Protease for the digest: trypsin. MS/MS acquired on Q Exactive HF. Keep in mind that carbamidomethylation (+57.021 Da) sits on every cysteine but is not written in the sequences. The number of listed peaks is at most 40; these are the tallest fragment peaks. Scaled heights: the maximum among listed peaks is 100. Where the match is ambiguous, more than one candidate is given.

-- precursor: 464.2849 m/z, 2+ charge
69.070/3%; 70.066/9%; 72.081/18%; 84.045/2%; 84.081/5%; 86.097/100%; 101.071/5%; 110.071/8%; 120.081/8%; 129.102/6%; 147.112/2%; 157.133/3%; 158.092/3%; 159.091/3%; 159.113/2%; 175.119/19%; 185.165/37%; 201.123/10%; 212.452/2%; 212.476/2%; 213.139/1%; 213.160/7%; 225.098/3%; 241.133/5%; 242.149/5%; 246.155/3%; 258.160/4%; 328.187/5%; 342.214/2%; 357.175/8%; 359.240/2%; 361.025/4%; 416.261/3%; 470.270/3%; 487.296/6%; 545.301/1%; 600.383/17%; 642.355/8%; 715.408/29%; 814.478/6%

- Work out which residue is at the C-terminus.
  Arginine, R.

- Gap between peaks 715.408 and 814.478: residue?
  The spacing comes out at 99.070. That corresponds to valine (V), residue mass 99.068.

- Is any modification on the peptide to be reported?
  No, none.

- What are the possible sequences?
  IVDIQIAR (99%)

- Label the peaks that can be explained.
  175.119,y1 +R
246.155,y2 +A
359.240,y3 +I
487.296,y4 +Q
600.383,y5 +I
715.408,y6 +D
814.478,y7 +V
213.160,b2 +IV
328.187,b3 +D
158.092,y1-NH3
342.214,y3-NH3
470.270,y4-NH3
185.165,a2
242.149,int(IQ)
357.175,int(DIQ)
72.081,imm(V)
84.045,imm(Q-NH3)
86.097,imm(L/I)
101.071,imm(Q)

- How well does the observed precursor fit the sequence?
  Theoretical m/z = 464.2847, thus error = +0.4 ppm.